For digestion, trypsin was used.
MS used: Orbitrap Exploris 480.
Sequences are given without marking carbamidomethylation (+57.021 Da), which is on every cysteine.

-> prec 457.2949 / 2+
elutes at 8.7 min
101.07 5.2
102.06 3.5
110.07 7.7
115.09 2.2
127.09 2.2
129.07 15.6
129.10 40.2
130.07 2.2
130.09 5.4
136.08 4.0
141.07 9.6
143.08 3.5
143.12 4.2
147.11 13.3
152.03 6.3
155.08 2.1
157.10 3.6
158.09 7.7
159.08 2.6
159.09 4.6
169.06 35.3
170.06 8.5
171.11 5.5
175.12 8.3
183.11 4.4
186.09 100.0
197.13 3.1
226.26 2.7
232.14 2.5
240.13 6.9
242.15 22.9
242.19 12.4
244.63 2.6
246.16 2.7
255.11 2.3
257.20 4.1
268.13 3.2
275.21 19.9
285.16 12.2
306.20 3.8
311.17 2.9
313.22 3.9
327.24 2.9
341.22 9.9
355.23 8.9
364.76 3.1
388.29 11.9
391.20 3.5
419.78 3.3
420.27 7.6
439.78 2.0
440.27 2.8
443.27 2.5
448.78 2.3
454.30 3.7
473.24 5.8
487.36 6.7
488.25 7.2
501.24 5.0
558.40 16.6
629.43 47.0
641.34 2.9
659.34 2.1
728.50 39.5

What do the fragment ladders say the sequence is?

Precursor (2+) at m/z 457.2949: neutral mass 912.575 Da.

y series, reading in from the C-terminus, initial value water plus a proton (19.018):
y1 147.11: +128.09 = K
y2 275.21: +128.10 = K
y3 388.29: +113.08 = L/I
y4 487.36: +99.07 = V
y5 558.40: +71.04 = A
y6 629.43: +71.03 = A
y7 728.50: +99.07 = V
Between the last y ion and the whole peptide (MH+): 185.08 = possibly A + N, or G + Q (order not shown)

b series | from N-terminus | start H+ (1.007):
b2 186.09: +185.08 = possibly A + N, or G + Q (order not shown)
b3 285.16: +99.07 = V

Result: [185.08 Da]VAAVLKK, incomplete where a mass is shown. L = Leu or Ile.

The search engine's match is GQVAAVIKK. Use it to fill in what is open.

185.08: GQ, 185.080 by calculation
Peptide mass: 912.576 Da (calculated).

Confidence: 0.99
Peak identities:
y1: 147.11
y2: 275.21
y3: 388.29
y4: 487.36
y5: 558.40
y6: 629.43
y7: 728.50
y7²⁺: 364.76
b2: 186.09
b3: 285.16
y1-H2O: 129.10
y1-NH3: 130.09
y2-H2O: 257.20
y8-NH3²⁺: 420.27
b2-NH3: 169.06
b3-NH3: 268.13
a2: 158.09
prec-NH3²⁺: 448.78
internal AA-CO: 115.09
internal AA: 143.08
internal VA-CO: 143.12
internal VA: 171.11
internal VAA: 242.15
internal IK: 242.19
internal VAAV: 341.22
internal AAVI: 355.23
imm Q: 101.07